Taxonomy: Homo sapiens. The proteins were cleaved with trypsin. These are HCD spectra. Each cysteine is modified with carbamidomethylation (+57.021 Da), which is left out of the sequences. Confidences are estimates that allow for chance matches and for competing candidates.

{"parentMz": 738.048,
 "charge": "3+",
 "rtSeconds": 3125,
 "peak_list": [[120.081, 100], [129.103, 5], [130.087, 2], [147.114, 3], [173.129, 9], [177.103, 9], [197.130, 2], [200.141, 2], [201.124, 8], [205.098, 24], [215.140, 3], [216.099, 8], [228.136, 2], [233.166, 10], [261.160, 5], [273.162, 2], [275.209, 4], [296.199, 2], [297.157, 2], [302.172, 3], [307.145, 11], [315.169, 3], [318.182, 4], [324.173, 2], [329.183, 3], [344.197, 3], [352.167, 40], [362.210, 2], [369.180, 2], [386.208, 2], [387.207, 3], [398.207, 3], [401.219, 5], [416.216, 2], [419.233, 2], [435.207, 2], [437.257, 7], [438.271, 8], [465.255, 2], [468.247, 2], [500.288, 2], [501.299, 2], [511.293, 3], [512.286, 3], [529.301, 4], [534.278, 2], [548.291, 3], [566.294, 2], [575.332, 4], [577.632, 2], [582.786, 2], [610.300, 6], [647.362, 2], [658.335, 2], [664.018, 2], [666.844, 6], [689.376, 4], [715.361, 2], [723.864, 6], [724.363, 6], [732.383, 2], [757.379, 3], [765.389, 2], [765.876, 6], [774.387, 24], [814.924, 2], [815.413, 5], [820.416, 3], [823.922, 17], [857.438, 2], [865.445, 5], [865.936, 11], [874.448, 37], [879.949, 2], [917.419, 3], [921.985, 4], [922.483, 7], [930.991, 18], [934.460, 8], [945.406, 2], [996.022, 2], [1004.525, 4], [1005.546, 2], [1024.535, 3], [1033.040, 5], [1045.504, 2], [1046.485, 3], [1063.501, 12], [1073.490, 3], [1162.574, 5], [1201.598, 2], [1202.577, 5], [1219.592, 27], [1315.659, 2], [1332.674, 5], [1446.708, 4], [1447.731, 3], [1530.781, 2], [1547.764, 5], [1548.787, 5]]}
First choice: FGFLTVTNLGVENMNHYKK
Match confidence: 99%
Elemental formula: C101H154N26O28S; Explained intensity: 86%; Bond coverage: 18 of 18; From protein: Tyrosine-protein phosphatase non-receptor type 9 (PTPN9, P43378); Protein positions: 426-444; Precursor neutral mass: 2211.122 Da; Order not shown by the fragments: none
Peak assignments:
immonium F	120.081
y(1)-H2O	129.103
y(1)-NH3	130.087
y(1)	147.114
internal TV-CO	173.129
a(2)	177.103
internal LT-H2O	197.130
internal NL-CO	200.141
internal TV	201.124
b(2)	205.098
internal LT	215.140
internal TN	216.099
internal NL	228.136
internal FL-CO	233.166
internal FL	261.160
y(2)	275.209
internal VTN-H2O	297.157
internal TVT	302.172
internal VTN	315.169
internal GFL	318.182
a(3)	324.173
internal TNL	329.183
internal FLT-H2O	344.197
b(3)	352.167
internal FLT	362.210
internal TVTN	416.216
internal GFLT	419.233
a(4)	437.257
y(3)	438.271
b(4)	465.255
b(5)-H2O	548.291
b(5)	566.294
y(4)	575.332
y(10)++	610.300
b(6)-H2O	647.362
y(11)-NH3++	658.335
y(11)++	666.844
y(5)	689.376
y(12)++	723.864
y(12)++ isotope	724.363
y(13)-H2O++	765.389
y(13)-NH3++	765.876
y(13)++	774.387
y(14)-H2O++	814.924
y(14)-NH3++	815.413
y(6)	820.416
y(14)++	823.922
y(15)-H2O++	865.445
y(15)-NH3++	865.936
y(15)++	874.448
y(16)-H2O++	921.985
y(16)-NH3++	922.483
y(16)++	930.991
y(7)	934.460
y(17)++	1004.525
y(18)++	1033.040
y(8)-NH3	1046.485
y(8)	1063.501
y(9)	1162.574
y(10)-NH3	1202.577
y(10)	1219.592
y(11)-NH3	1315.659
y(11)	1332.674
y(12)	1446.708
y(13)	1547.764